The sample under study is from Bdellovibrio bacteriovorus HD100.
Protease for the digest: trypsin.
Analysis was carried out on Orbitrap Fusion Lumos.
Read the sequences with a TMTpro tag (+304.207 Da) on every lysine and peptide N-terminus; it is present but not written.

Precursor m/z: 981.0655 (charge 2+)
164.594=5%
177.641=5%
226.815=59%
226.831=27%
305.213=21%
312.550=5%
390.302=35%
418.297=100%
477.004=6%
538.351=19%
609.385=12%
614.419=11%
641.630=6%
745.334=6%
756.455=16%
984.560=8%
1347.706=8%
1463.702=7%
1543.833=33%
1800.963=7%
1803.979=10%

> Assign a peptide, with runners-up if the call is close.
IPVTFDEVFASK
Assignment confidence: confident, 99%
Other possibilities: n/a

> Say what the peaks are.
538.351: y2
609.385: y3
756.455: y4
984.560: y6
1347.706: y9
1543.833: y11
418.297: b1
614.419: b3
390.302: a1
305.213: cleaved tag